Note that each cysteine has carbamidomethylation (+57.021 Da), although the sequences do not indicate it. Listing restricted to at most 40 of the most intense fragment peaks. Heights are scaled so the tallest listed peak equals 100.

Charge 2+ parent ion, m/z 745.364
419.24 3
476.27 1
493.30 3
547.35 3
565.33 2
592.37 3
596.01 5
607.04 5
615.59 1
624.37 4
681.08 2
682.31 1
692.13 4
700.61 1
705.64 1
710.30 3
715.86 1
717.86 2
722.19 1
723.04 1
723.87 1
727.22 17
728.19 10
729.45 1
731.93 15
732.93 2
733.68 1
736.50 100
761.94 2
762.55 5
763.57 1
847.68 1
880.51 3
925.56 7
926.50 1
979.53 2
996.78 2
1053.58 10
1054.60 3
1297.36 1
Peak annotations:
parent-H2O^2	736.50
y10	1053.58
y8	925.56
y11^2	596.01
y7	762.55
y12^2	624.37
b7-H2O	710.30
y5	592.37
y10 isotope	1054.60
b4-H2O	419.24
b9-H2O	880.51
b6-H2O	547.35
y4	493.30
y13^2	681.08
y7 isotope	763.57
y8 isotope	926.50
Peptide: EIGHGAYGIVCSAR (near certain)
Cleavages seen: 8 of 13 | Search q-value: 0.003 | From protein: Mitogen-activated protein kinase SLT2/MPK1 (SLT2, Q00772) | Taxon: Saccharomyces cerevisiae | Neutral mass: 1488.713 Da | Order taken from the database: G5-A6, G8-I9, C11-R14

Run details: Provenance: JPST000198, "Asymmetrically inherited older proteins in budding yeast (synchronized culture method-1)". The sample was sourced from Saccharomyces cerevisiae. Alpha-factor G1 arrest, one synchronized cycle with stable isotope amino acid pulse labelling of new proteins, separation of mother and daughter cells, protein fractionation into up to 24 fractions, LC-MS/MS on LTQ Orbitrap. Experimental condition: material: mother cells; treatment: alpha-factor synchronization; time: one cell cycle after G1 release; fraction: fraction 16. Proteins were cut into peptides with trypsin. MS/MS acquired on LTQ Orbitrap. Fragment m/z values are accurate only to about 0.5.